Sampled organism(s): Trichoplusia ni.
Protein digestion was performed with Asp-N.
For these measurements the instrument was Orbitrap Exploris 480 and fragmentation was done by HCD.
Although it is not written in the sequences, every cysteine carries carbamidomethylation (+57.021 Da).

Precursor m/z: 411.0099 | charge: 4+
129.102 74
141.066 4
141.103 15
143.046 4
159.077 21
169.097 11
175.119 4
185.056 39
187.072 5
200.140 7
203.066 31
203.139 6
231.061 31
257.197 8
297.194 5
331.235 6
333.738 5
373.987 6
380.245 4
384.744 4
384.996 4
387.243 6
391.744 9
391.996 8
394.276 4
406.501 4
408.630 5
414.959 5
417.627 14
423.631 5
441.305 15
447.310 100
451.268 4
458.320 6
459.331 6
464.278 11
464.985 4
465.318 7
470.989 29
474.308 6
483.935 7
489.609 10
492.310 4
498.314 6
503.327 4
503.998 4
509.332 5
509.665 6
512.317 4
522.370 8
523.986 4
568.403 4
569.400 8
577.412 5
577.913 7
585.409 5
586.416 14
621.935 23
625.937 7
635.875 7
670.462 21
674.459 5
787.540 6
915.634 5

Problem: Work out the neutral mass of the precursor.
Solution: 1640.010 Da, obtained as 4 × (m/z − 1.00728).

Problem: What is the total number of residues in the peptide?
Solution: The peptide has 15 residues.

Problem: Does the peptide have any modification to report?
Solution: Modifications to report: none.

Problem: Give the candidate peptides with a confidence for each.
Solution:
1) DDAPAKKKLSKKKLA	90%

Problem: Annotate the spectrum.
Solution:
- 203.139: y2
- 331.235: y3
- 459.331: y4
- 674.459: y6
- 787.540: y7
- 394.276: y7^2+
- 915.634: y8
- 458.320: y8^2+
- 522.370: y9^2+
- 586.416: y10^2+
- 621.935: y11^2+
- 414.959: y11^3+
- 670.462: y12^2+
- 447.310: y12^3+
- 470.989: y13^3+
- 509.332: y14^3+
- 231.061: b2
- 577.412: y10-H2O^2+
- 203.066: a2
- 406.501: precursor-H2O^4+
- 141.103: internal-AP-CO
- 159.077: internal-DA-CO
- 169.097: internal-AP
- 187.072: internal-DA
- 200.140: internal-AK
- 257.197: internal-KK
- 297.194: internal-PAK
- 509.665: y14^3+ M+1

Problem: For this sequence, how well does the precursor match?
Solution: Referenced to the computed m/z of 411.0069, the error is +7.3 ppm.

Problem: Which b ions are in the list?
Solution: b2.

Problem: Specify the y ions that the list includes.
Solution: y2, y3, y4, y6, y7, y8, y9, y10, y11, y12, y13 and y14.

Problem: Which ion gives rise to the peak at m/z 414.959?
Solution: It is y11^3+ at m/z 414.959: the last 11 residues (AKKKLSKKKLA), charge 3+.